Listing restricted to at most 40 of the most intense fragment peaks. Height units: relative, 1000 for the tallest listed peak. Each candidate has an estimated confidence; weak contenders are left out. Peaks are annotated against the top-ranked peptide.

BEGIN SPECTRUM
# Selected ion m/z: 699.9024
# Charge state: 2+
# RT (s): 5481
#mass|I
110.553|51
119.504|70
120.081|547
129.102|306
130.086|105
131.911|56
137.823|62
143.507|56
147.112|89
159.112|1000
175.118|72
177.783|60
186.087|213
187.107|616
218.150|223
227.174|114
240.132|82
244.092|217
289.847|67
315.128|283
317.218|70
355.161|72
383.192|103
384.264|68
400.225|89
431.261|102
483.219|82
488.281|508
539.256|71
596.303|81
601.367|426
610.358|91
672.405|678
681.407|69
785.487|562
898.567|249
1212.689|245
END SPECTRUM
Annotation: y1-H2O+ = 129.102 | y1-NH3+ = 130.086 | y1+ = 147.112 | a2+ = 159.112 | internal-AN = 186.087 | b2+ = 187.107 | y2+ = 218.150 | internal-LL = 227.174 | b3-H2O+ = 240.132 | internal-NE = 244.092 | internal-ANE = 315.128 | y3+ = 317.218 | b4-NH3+ = 355.161 | y4+ = 431.261 | b5-H2O+ = 483.219 | y5+ = 488.281 | b6-H2O+ = 596.303 | y6+ = 601.367 | y7+ = 672.405 | y8+ = 785.487 | y9+ = 898.567 | y12+ = 1212.689
Matches:
1) SVANELLALGNVAK	confident
Modifications: none
Matched intensity: 81%
Cleavages seen: 10 of 13
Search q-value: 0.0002
From protein: Putative flavin carrier protein 3 (FLC3, P53121)
Taxon: Saccharomyces cerevisiae
Neutral mass: 1397.790 Da

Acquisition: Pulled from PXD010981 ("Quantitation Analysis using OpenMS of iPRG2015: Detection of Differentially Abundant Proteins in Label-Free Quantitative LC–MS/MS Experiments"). The sample was sourced from Saccharomyces cerevisiae. Yeast tryptic digest (200 ng) spiked with six protein digests; reduced, iodoacetamide-alkylated, trypsin digested; 110 min C18 nanoLC gradient on Easy-nLC 1000; Q Exactive DDA top-10 HCD, profile mode. Sample conditions: strain: S288c (ATCC 204508); material: tryptic digest of whole cells with spiked-in protein digests; spike-in mixture: sample 1. For digestion, trypsin was used. Fragmentation by HCD; spectra measured on Q Exactive.